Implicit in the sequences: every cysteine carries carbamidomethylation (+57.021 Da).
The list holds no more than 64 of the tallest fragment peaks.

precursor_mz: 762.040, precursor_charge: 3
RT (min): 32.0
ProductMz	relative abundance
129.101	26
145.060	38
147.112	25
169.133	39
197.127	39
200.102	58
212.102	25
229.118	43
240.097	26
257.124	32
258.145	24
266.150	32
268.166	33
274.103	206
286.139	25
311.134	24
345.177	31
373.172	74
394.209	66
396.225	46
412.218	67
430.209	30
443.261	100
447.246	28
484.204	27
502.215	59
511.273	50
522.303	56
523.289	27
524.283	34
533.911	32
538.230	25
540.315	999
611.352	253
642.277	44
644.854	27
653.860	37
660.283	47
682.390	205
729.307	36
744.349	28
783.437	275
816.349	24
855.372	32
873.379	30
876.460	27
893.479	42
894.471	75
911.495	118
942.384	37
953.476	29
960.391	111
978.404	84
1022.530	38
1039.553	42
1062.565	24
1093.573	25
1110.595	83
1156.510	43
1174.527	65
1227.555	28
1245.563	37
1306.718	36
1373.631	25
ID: SGEVEGTSSGSPVAQQTAAPPAQK - very high
Theoretical neutral mass: 2283.0979 Da
Share of listed intensity explained: 88%
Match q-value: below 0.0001
Source protein: Uncharacterized protein (TGME49_230940, S8F2W9)
Location: 285-308
Protein's organism: Toxoplasma gondii
Neutral mass: 2283.098 Da
Labelled peaks: y1-H2O = 129.101, b2 = 145.060, y1 = 147.112, internal PV-CO = 169.133, internal PV = 197.127, internal AQ = 200.102, internal EV = 229.118, internal QQ = 257.124, y2-NH3 = 258.145, internal APP = 266.150, internal PVA = 268.166, b3 = 274.103, internal GEV = 286.139, a4 = 345.177, b4 = 373.172, internal PPAQ = 394.209, internal PVAQ = 396.225, y4 = 443.261, y9-H2O^2+ = 447.246, b5-H2O = 484.204, b5 = 502.215, y10-H2O^2+ = 511.273, y5-NH3 = 523.289, internal PVAQQ = 524.283, y5 = 540.315, y6 = 611.352, b7-H2O = 642.277, y13-H2O^2+ = 644.854, y13^2+ = 653.860, b7 = 660.283, y7 = 682.390, b8-H2O = 729.307, y8 = 783.437, y9-H2O = 893.479, y9-NH3 = 894.471, y9 = 911.495, b11-H2O = 960.391, b11 = 978.404, y10-NH3 = 1022.530, y10 = 1039.553, y11-NH3 = 1093.573, y11 = 1110.595, b13-H2O = 1156.510, b13 = 1174.527, b14-H2O = 1227.555, b14 = 1245.563, y13 = 1306.718, b15 = 1373.631

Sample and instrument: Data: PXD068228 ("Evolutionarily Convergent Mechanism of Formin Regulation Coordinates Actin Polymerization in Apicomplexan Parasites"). Organism: Toxoplasma gondii ME49. Sample details: strain: ME49; extract: in-gel tryptic digest. The protein sample was treated with trypsin for digestion. MS used: Orbitrap Eclipse.